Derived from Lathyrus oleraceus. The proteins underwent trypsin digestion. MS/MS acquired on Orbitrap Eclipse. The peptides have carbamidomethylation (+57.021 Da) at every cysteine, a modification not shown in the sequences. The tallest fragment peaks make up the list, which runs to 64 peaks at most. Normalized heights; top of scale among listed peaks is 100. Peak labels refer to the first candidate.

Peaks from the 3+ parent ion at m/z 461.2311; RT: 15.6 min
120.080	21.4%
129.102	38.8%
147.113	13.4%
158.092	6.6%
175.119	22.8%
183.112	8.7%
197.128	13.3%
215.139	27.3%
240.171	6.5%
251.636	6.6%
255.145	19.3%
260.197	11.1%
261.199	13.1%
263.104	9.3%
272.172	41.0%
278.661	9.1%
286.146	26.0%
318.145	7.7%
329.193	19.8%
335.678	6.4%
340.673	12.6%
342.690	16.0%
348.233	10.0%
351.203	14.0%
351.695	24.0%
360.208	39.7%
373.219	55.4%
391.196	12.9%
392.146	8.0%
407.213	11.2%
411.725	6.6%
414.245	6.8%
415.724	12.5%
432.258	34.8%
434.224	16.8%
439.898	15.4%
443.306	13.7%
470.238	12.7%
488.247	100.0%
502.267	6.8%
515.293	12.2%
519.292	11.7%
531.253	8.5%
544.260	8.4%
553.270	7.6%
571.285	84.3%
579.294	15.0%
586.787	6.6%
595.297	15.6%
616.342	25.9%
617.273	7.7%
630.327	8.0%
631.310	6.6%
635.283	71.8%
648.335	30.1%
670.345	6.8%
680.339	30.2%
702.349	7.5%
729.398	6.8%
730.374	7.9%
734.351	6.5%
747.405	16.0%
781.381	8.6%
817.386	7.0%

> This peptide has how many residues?
A total of 11 residues.

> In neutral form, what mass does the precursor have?
The m/z less the proton mass (1.00728), all multiplied by 3, is 1380.671 Da.

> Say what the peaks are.
120.08 [imm F]; 129.10 [b(2)^2]; 158.09 [y(1)-NH3]; 175.12 [y(1)]; 240.17 [b(2)-NH3]; 251.64 [b(4)-NH3^2]; 255.15 [y(2)-NH3]; 263.10 [int(FD)]; 272.17 [y(2)]; 286.15 [y(5)-CH4SO^2]; 318.15 [y(5)^2]; 373.22 [y(3)]; 391.20 [int(KFD)]; 392.15 [int(FDE)]; 439.90 [parent-CH4SO^3]; 470.24 [y(4)-H2O]; 488.25 [y(4)]; 502.27 [b(4)-NH3]; 519.29 [b(4)]; 571.29 [y(5)-CH4SO]; 617.27 [y(5)-H2O]; 630.33 [b(5)-H2O]; 631.31 [b(5)-NH3]; 635.28 [y(5)]; 648.34 [b(5)]; 729.40 [b(6)-H2O]; 730.37 [b(6)-NH3]; 734.35 [y(6)]; 747.41 [b(6)]

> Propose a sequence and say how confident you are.
KKFDEVM(ox)DTPR, probability 99%

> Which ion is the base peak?
Assignment for m/z 488.247: y(4), i.e. the last 4 residues (DTPR), charge 1+.

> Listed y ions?
y1, y2, y3, y4, y5 and y6.

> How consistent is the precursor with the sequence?
A theoretical m/z of 461.2309 puts the error at +0.5 ppm.